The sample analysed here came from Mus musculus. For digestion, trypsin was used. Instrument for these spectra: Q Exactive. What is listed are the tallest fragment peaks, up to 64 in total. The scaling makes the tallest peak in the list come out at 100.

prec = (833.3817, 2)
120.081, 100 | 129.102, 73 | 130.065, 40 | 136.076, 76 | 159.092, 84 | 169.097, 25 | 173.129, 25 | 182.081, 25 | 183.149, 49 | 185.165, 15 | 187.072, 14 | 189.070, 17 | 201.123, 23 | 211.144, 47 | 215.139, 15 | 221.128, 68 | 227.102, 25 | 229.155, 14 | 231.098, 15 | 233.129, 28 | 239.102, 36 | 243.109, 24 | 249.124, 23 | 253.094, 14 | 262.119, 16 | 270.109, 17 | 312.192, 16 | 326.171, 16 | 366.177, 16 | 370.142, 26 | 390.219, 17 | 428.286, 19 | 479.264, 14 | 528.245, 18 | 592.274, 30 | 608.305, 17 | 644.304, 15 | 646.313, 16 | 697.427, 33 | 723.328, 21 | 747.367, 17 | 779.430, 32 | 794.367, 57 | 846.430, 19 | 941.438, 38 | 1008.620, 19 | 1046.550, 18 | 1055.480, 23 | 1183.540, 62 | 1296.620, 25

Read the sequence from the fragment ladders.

The 2+ precursor at m/z 833.3817 corresponds to a neutral mass of 1664.749 Da.

The y series goes from the C-terminus, and its starting value is water plus a proton (19.018):
y1 182.081: +163.063 = Y
y2 239.102: +57.021 = G
y3 370.142: +131.040 = M
Difference between MH+ and the last y ion: 1295.61 = a gap, left open

b series, N-terminal residue first, counted from a proton (1.007):
b2 253.094: +252.087 = a gap (could be D + H, in either order)
b3 366.177: +113.083 = L/I
b4 479.264: +113.087 = L/I
b5 608.305: +129.041 = E
b6 723.328: +115.023 = D
b7 794.367: +71.039 = A
b8 941.438: +147.071 = F
b9 1055.480: +114.042 = N
b10 1183.540: +128.060 = Q
b11 1296.620: +113.080 = L/I
Gap from the last b ion to MH+ - H2O: 351.13 = a gap, left open

Reading, N- to C-terminus: <252.087>LLEDAFNQLMGY (unresolved stretches are given as masses). Each L may be isoleucine.

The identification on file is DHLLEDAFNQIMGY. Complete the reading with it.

252.087 = DH (calculated 252.086)
Peptide mass: 1664.750 Da (calculated).

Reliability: confident
Ions assigned: y1 182.08; y2 239.10; y3 370.14; b2 253.09; b3 366.18; b4 479.26; b5 608.31; b6 723.33; b7 794.37; b8 941.44; b9 1055.48; b9(2+) 528.25; b10 1183.54; b10(2+) 592.27; b11 1296.62; internal DA 187.07; internal MG 189.07; internal NQ 243.11; internal FN 262.12; Imm-F 120.08; Imm-Y 136.08